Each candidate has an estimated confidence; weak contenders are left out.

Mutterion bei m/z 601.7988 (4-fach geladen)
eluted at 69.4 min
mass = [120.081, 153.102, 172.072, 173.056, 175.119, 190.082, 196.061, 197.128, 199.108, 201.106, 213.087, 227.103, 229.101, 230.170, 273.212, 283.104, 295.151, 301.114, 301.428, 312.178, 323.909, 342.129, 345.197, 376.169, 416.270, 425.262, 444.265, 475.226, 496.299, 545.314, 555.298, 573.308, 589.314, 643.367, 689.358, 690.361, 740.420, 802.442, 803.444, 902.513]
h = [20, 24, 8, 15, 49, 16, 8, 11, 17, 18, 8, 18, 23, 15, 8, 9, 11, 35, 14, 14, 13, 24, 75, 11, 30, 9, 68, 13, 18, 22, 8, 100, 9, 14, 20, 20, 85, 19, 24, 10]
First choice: (tmt)-DVEPEDPMFLM(ox)DPFAIHR (0.60) / (tmt)-DVEPEDPM(ox)FLMDPFAIHR (0.30)
Protein's organism: Mus musculus
Identified fragments, taking the likeliest candidate:
573.31 → b3
740.42 → y6
345.20 → b1
444.27 → b2
175.12 → y1
416.27 → a2
342.13 → int. PED
229.10 → int. PM
545.31 → a3
120.08 → F immonium
227.10 → int. EP
496.30 → y4
201.11 → int. PM-CO
199.11 → int. EP-CO
230.17 → whole tag
643.37 → y5
312.18 → y2
295.15 → y2-NH3
376.17 → int. PMF
425.26 → y3
555.30 → b3-H2O
213.09 → int. DP

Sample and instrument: Organism of origin: Mus musculus. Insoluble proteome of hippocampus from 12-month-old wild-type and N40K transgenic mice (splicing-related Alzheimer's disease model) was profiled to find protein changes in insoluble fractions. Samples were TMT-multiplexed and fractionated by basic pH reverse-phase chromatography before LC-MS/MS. Sample conditions: run type: fraction series; material: hippocampus; time: 12 months of age; extract: RIPA-insoluble fraction (8 M urea, 2% SDS); tmt mix: wild type and N40K transgenic; fraction: 36. Protease for the digest: trypsin. Fragmentation: HCD; instrument: Q Exactive HF.